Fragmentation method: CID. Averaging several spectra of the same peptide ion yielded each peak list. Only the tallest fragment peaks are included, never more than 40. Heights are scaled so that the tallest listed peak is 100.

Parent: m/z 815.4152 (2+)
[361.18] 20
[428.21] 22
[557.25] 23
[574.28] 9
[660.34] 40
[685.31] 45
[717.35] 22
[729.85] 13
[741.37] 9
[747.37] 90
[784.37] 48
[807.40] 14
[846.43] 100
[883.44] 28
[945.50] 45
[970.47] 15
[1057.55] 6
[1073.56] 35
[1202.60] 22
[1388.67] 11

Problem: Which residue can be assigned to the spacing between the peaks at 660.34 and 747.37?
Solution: Difference 87.03, in line with serine (S) (residue mass 87.03).

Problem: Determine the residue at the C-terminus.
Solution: R, that is, arginine.

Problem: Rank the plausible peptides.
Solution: AAVDAEQVVSWLDAR (near certain, 99%)

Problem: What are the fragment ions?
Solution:
| m/z | ion |
|---|---|
| 846.43 | y7+ |
| 747.37 | y6+ |
| 784.37 | b8+ |
| 945.50 | y8+ |
| 685.31 | b7+ |
| 660.34 | y5+ |
| 1073.56 | y9+ |
| 883.44 | b9+ |
| 557.25 | b6+ |
| 1202.60 | y10+ |
| 428.21 | b5+ |
| 361.18 | y3+ |
| 970.47 | b10+ |
| 1388.67 | y12+ |

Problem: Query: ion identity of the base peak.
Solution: That peak, m/z 846.43, is y7+: the last 7 residues (VSWLDAR), charge 1+.

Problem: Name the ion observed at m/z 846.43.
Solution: The peak at m/z 846.43 is the ion y7+, which here means the last 7 residues (VSWLDAR), charge 1+.

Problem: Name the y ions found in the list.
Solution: y3, y5, y6, y7, y8, y9, y10 and y12.